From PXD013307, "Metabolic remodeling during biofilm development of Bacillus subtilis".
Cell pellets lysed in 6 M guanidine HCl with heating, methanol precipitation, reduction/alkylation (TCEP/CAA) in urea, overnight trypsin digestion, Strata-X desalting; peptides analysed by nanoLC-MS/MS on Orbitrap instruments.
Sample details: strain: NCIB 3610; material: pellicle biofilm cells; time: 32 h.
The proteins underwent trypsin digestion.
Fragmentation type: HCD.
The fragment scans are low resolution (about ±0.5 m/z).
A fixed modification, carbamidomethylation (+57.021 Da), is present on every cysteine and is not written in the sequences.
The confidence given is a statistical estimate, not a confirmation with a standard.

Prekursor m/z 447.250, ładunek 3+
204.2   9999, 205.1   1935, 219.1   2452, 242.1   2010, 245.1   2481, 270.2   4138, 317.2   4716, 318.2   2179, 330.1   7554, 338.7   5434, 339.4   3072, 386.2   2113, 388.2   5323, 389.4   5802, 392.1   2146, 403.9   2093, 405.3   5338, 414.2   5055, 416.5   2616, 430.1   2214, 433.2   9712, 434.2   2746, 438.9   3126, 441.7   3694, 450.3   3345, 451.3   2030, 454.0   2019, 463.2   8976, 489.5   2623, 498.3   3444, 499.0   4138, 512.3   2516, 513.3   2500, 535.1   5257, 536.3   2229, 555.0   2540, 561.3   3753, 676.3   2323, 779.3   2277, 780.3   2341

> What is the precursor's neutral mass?
Subtract 1.00728 from the m/z and multiply the result by 3: 1338.728 Da.

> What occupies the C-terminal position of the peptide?
It is lysine (K).

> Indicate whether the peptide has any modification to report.
None.

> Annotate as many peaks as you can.
y2 at 204.2, b3 at 433.2, b5++ at 338.7, a3 at 405.3, y4 at 388.2, y3 at 317.2, b2 at 270.2, b4 at 561.3, b3 isotope at 434.2, b8++ at 512.3, b5 at 676.3, y7 at 779.3, a2 at 242.1

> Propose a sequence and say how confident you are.
RLYKDEFAIGK
ID confidence: almost certain, 99%
Not ruled out: -

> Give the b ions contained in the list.
b2, b3, b4, b5 and b8.

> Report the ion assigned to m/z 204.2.
The peak at m/z 204.2 is y2: the last 2 residues (GK), charge 1+.

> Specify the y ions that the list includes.
y2, y3, y4 and y7.